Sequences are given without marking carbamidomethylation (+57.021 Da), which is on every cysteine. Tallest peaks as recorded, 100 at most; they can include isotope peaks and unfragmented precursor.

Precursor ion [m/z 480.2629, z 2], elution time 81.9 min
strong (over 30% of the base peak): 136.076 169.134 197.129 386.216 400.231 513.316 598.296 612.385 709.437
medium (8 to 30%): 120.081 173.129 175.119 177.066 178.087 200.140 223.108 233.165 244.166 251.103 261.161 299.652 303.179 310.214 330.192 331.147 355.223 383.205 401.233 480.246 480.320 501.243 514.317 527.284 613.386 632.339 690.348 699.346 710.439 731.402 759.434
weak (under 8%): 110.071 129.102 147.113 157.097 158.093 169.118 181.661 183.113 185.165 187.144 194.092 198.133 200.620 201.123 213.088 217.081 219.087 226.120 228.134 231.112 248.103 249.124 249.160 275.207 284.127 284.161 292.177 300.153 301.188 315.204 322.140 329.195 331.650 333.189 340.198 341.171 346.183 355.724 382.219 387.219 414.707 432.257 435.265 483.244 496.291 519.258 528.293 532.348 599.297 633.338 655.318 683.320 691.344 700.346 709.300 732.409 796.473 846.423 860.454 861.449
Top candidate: VGLYPDAPK - 90%
Precursor error: -1.2 ppm; Cleavages seen: 7 of 8; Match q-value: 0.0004; Source protein: Possible oxidoreductase FadB5 (fadB5, O07721); Location: 49-57; Taxon: Mycobacterium tuberculosis
Fragment ions: 129.102 = a2 | 136.076 = imm. Y | 147.113 = y1 | 157.097 = b2 | 244.166 = y2 | 315.204 = y3 | 527.284 = y5 | 528.293 = y5 isotope | 690.348 = y6 | 860.454 = y8 | 861.449 = y8 isotope
Probable co-eluting peptide: YSPVLPAGR, 2+, precursor 480.27. Ions: 175.119 = y1 | 251.103 = b2 | 303.179 = y3 | 400.231 = y4 | 513.316 = y5 | 612.385 = y6 | 709.437 = y7 | 796.473 = y8

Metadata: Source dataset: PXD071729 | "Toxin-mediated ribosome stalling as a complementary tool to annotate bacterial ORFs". The biological material was derived from Mycobacterium tuberculosis H37Rv. Proteins were cut into peptides with trypsin. Measured on Orbitrap Eclipse.